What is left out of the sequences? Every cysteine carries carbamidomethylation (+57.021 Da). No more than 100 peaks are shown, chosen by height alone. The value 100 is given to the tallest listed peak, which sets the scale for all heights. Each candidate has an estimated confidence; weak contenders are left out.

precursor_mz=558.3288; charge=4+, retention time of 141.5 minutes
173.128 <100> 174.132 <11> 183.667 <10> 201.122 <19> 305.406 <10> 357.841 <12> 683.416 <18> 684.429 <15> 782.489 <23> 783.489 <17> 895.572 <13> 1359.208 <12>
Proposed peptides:
* TVQTVLVHLENTIVSAIHKK	60%
Observed mass: 2229.286 Da
Fragment matches: 173.128 a2+, 782.489 y7+, 201.122 b2+, 683.416 y6+, 783.489 y7+ M+1, 895.572 y8+, 174.132 a2+ M+1

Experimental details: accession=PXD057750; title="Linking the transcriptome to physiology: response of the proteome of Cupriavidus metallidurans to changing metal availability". The sample is from Cupriavidus metallidurans CH34. Sample conditions: medium: Tris-buffered mineral salt medium with sodium gluconate. Peptides were produced with trypsin as the protease. The fragmentation method was HCD, and the measurements were made on Orbitrap Exploris 480.